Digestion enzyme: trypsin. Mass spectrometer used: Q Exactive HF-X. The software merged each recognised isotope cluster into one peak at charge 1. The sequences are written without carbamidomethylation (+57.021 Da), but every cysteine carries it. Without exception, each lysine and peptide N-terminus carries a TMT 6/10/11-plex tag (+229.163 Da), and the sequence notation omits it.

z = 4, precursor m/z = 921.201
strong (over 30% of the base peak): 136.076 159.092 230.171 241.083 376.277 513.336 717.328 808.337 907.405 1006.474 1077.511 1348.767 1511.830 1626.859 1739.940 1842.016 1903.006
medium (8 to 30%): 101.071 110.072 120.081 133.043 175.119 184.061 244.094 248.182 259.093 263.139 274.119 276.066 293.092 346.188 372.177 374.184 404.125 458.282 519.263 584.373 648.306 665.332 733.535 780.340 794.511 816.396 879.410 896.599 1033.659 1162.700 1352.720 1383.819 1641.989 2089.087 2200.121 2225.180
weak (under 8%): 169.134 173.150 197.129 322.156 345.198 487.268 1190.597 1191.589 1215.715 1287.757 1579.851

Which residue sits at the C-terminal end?
Lysine, K.

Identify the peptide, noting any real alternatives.
1. SSDECVVALCDQWYLDYGEENWKK (99%)

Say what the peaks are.
907.41 = b6, 230.17 = tag ion, 808.34 = b5, 376.28 = y1, 1006.47 = b7, 1511.83 = y8, 1077.51 = b8, 1903.01 = y11, 1739.94 = y10, 136.08 = imm Y, 1626.86 = y9, 1348.77 = y7, 159.09 = imm W, 241.08 = internal EE-H2O, 648.31 = b4, 259.09 = internal EE, 404.13 = internal CDQ, 133.04 = imm C(cam), 519.26 = b3, 2089.09 = y12, 276.07 = internal CD, 1162.70 = y5, 879.41 = a6, 733.54 = y2, 1033.66 = y4, 244.09 = internal DQ, 2200.12 = y13-NH3, 101.07 = imm Q, 780.34 = a5, 1190.60 = b9

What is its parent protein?
Leucine--tRNA ligase, cytoplasmic (LARS1, Q9P2J5), residues 518 to 541.

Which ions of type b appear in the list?
b3, b4, b5, b6, b7, b8 and b9.